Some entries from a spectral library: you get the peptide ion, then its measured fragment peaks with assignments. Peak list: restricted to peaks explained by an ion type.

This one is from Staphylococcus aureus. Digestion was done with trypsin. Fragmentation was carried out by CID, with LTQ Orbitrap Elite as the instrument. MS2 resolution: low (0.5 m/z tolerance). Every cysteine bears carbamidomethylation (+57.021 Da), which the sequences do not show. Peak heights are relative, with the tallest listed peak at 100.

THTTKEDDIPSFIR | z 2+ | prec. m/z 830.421
(340.27, 6) = b3, (522.33, 6) = y4, (569.41, 7) = b5, (619.41, 57) = y5, (620.52, 10) = y5+i, (680.52, 12) = b6-18,
(698.33, 13) = b6, (711.44, 22) = y12^2, (732.53, 72) = y6, (733.51, 29) = y6+i, (795.48, 7) = b7-18, (821.56, 100) = parent-18^2,
(847.59, 18) = y7, (848.53, 11) = y7+i, (910.58, 7) = b8-18, (928.49, 31) = b8, (929.57, 14) = b8+i, (962.56, 8) = y8,
(963.60, 6) = y8+i, (1024.57, 6) = b9-17, (1041.52, 29) = b9, (1042.62, 11) = b9+i, (1091.65, 31) = y9, (1092.61, 21) = y9+i,
(1219.76, 12) = y10, (1220.72, 5) = y10+i, (1320.71, 17) = y11, (1403.87, 6) = y12-18, (1404.87, 8) = y12-17, (1421.86, 33) = y12,
(1422.80, 16) = y12+i
ID confidence: 0.99

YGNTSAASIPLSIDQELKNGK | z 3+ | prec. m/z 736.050
(638.47, 9) = b13^2, (647.31, 8) = b7-18, (648.24, 11) = b7-17, (671.43, 38) = y12^2, (771.79, 48) = y14^2, (807.12, 74) = y15^2,
(842.79, 100) = y16^2, (886.29, 88) = y17^2, (936.64, 31) = y18^2, (993.75, 25) = y19^2, (1022.27, 38) = y20^2
ID confidence: 0.99

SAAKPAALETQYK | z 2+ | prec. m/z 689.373
(526.30, 2) = b6, (539.24, 8) = y4, (574.97, 18) = y10^2, (597.33, 4) = b7, (610.46, 9) = y11^2, (680.06, 31) = parent-18^2,
(781.37, 3) = y6, (839.54, 6) = b9, (840.53, 3) = b9+i, (852.51, 5) = y7, (940.63, 3) = b10, (1002.65, 3) = y9-18,
(1020.56, 100) = y9, (1021.57, 35) = y9+i, (1068.69, 3) = b11, (1148.71, 2) = y10
ID confidence: 0.99

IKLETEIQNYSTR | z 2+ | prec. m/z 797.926
(363.22, 25) = y3, (623.25, 27) = y5-17, (640.44, 27) = y5, (714.48, 26) = b6, (741.70, 100) = y12^2, (768.36, 76) = y6,
(881.46, 40) = y7, (1010.73, 52) = y8, (1111.73, 46) = y9, (1240.70, 28) = y10, (1353.79, 69) = y11, (1354.92, 36) = y11+i
ID confidence: 0.99